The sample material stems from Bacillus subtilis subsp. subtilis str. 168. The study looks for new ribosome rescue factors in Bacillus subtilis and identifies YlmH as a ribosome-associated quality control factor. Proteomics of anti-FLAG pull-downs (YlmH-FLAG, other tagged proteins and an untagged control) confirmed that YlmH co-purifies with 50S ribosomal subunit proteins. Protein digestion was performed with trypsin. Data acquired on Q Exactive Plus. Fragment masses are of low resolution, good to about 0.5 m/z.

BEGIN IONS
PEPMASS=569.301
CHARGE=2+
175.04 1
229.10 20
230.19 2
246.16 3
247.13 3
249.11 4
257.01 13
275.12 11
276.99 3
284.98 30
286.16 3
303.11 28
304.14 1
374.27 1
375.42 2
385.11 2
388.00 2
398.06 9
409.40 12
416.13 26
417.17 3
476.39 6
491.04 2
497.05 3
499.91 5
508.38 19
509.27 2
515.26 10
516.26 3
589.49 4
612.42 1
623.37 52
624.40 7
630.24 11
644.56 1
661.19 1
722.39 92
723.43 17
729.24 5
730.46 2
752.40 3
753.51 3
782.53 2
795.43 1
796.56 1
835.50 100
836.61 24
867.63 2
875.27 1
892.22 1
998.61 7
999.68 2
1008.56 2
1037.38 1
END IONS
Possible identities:
1. [+42.0106]-PYIVDVYAR (confidence 99%)
Mods: acetylation on the N-terminus
Elemental formula: C54H80N12O15
Matched intensity: 86%
Cleavages seen: 7 of 8
Observed mass: 1136.587 Da
Residues whose order the peaks leave open: A8-R9
Annotation:
229.10: y2-NH3
246.16: y2
275.12: a2
284.98: b2-H2O
303.11: b2
398.06: b3-H2O
409.40: y3 or y7-H2O++
416.13: b3
417.17: b3 isotope
499.91: y8++
508.38: y4
509.27: y4 isotope
515.26: b4
516.26: b4 isotope
623.37: y5
624.40: y5 isotope
630.24: b5
722.39: y6
723.43: y6 isotope
729.24: b6
835.50: y7
836.61: y7 isotope
998.61: y8
999.68: y8 isotope